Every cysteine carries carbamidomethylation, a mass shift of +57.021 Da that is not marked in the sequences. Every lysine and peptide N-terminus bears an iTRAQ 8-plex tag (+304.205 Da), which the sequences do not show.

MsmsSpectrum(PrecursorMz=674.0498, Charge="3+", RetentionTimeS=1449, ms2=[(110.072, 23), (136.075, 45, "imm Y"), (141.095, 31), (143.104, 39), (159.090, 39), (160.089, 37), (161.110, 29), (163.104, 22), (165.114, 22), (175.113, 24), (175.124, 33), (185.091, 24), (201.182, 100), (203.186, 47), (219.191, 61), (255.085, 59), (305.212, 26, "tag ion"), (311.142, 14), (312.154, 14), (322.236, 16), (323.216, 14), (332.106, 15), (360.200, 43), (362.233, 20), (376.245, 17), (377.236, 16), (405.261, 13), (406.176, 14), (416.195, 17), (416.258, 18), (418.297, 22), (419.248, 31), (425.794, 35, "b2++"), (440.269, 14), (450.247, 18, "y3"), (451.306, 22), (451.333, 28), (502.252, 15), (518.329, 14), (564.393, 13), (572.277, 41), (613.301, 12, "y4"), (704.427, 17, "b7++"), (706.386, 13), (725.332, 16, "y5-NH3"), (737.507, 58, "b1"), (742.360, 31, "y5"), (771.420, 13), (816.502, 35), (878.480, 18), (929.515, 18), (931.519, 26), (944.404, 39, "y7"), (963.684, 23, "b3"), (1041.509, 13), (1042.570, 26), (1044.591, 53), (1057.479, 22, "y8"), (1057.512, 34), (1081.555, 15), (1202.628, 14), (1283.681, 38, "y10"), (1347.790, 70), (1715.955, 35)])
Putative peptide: KLIISDEYFQR
Confidence in the match: 99%
Error: -16.7 ppm
Cleavages seen: 7 of 10
Observed mass: 2019.128 Da

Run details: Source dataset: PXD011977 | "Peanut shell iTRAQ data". Source species: Arachis hypogaea. Recorded for this sample: run type: fraction series; material: shell; extract: high-pH reversed-phase peptide fraction; itraq channels: mixed treatment conditions. Proteolysis: trypsin. The instrument was TripleTOF 5600.